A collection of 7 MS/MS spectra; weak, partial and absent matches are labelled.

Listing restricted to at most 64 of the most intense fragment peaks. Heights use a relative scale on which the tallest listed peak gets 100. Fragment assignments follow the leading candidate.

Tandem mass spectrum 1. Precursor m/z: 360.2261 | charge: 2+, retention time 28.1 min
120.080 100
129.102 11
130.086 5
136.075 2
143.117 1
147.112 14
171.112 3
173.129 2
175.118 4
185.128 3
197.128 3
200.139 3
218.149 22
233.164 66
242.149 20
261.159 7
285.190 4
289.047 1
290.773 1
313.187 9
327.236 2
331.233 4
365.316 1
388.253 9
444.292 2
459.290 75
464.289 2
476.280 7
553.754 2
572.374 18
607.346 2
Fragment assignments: 147.112 is y1 +K | 218.149 is y2 +A | 331.233 is y3 +L | 388.253 is y4 +G | 459.290 is y5 +A | 572.374 is y6 +I | 261.159 is b2 +FI | 129.102 is y1-18 | 130.086 is y1-17 | 200.139 is y2-18 | 233.164 is a2 | 143.117 is int GL-28 | 171.112 is int GL | 185.128 is int IA | 242.149 is int IAG | 313.187 is int AGLA | 120.080 is imm F
Top candidate: FIAGLAK [0.98]
Molecular formula: C35H58N8O8 | Calculated monoisotopic mass: 718.4378 Da | Protein: Skp1-related protein (skr-15, G5EE88) | Stretches of unproven order: none

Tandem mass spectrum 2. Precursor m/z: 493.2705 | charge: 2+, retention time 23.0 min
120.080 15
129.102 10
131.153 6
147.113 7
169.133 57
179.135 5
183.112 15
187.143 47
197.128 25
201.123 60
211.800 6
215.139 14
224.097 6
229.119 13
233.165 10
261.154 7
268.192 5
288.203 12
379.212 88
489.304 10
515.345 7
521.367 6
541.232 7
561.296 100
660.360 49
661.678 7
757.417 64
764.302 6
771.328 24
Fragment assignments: 288.203 is y2 +IR | 561.296 is y5 +GSE | 660.360 is y6 +V | 757.417 is y7 +P | 379.212 is y7^2 | 229.119 is b2 +EV | 201.123 is a2 | 169.133 is int VP-28 | 197.128 is int VP
Top candidate: EVPVGSEIR [0.75]

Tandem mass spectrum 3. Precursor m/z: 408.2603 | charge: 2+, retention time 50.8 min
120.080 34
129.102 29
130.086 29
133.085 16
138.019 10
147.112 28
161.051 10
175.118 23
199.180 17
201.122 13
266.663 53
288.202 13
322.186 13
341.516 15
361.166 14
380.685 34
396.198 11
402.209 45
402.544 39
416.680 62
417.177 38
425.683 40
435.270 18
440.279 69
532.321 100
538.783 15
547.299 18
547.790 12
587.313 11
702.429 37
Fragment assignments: 175.118 is y1 +R | 322.186 is y2 +F | 435.270 is y3 +I | 532.321 is y4 +P | 266.663 is y4^2 | 702.429 is y6 +GL | 120.080 is imm F
Top candidate: LGLPIFR [0.90]
Molecular formula: C40H66N10O8 | Calculated monoisotopic mass: 814.5065 Da | Protein: Probable cytochrome P450 CYP44 (cyp-44A1, Q09660) | Stretches of unproven order: G2-L3

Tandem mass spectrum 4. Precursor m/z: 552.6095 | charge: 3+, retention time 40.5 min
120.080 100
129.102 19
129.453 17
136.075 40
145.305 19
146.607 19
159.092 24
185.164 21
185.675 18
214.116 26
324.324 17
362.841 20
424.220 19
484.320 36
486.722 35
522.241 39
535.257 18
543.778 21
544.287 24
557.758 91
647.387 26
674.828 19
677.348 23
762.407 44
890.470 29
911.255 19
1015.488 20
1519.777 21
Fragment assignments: no assignments
Top candidate: no confident match

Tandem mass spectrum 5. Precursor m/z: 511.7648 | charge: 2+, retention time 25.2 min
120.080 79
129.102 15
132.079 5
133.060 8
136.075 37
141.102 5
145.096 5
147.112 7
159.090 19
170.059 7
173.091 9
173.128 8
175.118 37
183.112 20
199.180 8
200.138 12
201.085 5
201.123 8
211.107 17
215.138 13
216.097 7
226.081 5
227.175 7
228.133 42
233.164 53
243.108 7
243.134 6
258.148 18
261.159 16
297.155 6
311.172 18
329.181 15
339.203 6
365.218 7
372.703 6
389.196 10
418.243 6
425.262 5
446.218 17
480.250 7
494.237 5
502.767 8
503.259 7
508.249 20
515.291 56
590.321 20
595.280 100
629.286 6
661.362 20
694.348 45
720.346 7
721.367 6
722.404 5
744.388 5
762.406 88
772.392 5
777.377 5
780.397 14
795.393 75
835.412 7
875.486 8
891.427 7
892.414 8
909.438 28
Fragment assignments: 175.118 is y1 +R | 508.249 is y4 +GFE | 595.280 is y5 +S | 694.348 is y6 +V | 795.393 is y7 +T | 909.438 is y8 +N | 228.133 is b2 +LN | 329.181 is b3 +T | 777.377 is y7-18 | 389.196 is y7-18^2 | 891.427 is y8-18 | 892.414 is y8-17 | 446.218 is y8-18^2 | 211.107 is b2-17 | 311.172 is b3-18 | 200.138 is a2 | 173.128 is int TV-28 | 183.112 is int TV-18 | 201.123 is int TV | 216.097 is int NT | 120.080 is imm F
Top candidate: LNTVSGFER [0.95]
Molecular formula: C44H71N13O15 | Calculated monoisotopic mass: 1021.5193 Da | Protein: Ubiquitin conjugation factor E4 ufd-2 (ufd-2, Q09349) | Stretches of unproven order: G6-E8

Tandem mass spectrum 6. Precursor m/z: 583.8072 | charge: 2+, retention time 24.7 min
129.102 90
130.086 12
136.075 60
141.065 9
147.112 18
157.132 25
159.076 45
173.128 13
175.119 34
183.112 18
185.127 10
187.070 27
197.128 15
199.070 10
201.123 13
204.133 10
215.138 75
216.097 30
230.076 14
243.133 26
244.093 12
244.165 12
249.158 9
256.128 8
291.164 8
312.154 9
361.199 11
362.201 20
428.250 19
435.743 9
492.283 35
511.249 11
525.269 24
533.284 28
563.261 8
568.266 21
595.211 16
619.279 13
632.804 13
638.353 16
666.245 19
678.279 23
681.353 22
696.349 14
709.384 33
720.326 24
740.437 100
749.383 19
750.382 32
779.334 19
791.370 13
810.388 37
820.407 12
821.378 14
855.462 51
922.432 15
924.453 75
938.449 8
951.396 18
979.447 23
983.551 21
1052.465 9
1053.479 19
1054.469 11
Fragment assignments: 147.112 is y1 +K | 362.201 is y3 +SQ | 525.269 is y4 +Y | 638.353 is y5 +L | 709.384 is y6 +A | 243.133 is b2 +EL | 129.102 is y1-18 | 130.086 is y1-17 | 820.407 is y7-17 | 312.154 is b3-18 | 511.249 is b5-18 | 215.138 is a2 | 136.075 is imm Y
Top candidate: ELSQALYSQK [0.95]
Molecular formula: C51H83N13O18 | Calculated monoisotopic mass: 1165.5979 Da | Protein: CRAL-TRIO domain-containing protein (unc-73, O61528) | Stretches of unproven order: E1-L2, S3-Q4, S8-Q9

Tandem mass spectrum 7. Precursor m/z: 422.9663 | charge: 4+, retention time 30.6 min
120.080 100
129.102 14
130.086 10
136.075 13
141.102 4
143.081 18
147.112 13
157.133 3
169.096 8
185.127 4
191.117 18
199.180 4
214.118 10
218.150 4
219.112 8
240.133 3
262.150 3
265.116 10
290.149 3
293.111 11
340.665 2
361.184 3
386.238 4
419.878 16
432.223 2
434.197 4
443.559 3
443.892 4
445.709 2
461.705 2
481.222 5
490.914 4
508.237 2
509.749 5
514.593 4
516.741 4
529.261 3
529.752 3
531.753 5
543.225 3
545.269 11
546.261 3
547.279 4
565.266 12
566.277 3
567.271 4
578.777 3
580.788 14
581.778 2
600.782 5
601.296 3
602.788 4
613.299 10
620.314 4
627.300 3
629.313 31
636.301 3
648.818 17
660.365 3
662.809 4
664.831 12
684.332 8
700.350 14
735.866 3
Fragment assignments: no assignments
Top candidate: no peptide assigned

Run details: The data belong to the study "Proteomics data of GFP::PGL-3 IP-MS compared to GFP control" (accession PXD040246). The sample under study is from Caenorhabditis elegans. Recorded for this sample: material: embryos; treatment: heat stress (26 °C); extract: GFP-Trap immunoprecipitation. Enzymatic digestion was performed using trypsin. Fragment spectra were generated by HCD and measured on Orbitrap Exploris 480.